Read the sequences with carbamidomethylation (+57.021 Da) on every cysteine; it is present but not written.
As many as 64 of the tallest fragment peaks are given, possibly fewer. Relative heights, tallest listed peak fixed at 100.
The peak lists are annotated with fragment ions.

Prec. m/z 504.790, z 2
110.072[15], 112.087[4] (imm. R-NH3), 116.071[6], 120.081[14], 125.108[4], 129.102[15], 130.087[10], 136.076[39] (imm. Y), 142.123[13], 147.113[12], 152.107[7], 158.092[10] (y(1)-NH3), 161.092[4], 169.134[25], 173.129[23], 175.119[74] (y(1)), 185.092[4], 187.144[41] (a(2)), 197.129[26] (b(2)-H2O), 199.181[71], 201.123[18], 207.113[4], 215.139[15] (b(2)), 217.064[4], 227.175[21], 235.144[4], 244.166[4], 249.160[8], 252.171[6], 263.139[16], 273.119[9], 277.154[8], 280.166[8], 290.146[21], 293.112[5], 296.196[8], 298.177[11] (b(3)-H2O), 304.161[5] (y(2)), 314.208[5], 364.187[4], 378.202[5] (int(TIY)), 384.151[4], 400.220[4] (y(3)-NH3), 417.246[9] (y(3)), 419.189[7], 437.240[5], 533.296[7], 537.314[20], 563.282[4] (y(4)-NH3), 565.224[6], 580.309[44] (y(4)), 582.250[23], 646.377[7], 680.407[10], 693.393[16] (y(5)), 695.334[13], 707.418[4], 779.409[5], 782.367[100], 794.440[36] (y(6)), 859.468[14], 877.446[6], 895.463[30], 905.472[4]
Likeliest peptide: LTTIYLER
Reliability: almost certain
Mods: none | Molecular formula: C46H77N11O14 | Monoisotopic mass: 1007.5651 Da | Share of listed intensity explained: 35% | Backbone bonds with an ion: 6 of 7 | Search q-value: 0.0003 | Protein match: Dynein axonemal assembly factor 1 homolog (LOC118272041, A0A9R0EM61) | Position in protein: 305-312 | Observed mass: 1007.565 Da | Order not fixed by the main ion series: L1-T2

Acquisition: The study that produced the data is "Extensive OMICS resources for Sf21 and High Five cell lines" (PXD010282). Species listed for the study: Spodoptera frugiperda and Trichoplusia ni. The sample: strain: Sf21; material: cells; extract: tryptic peptides, high pH reversed-phase prefractionated; method: MaxQuant Andromeda peak list, HCD FTMS. Proteolysis was carried out with trypsin. Peaks come from MaxQuant's processed lists, in which most multiply charged fragments are given as 1+.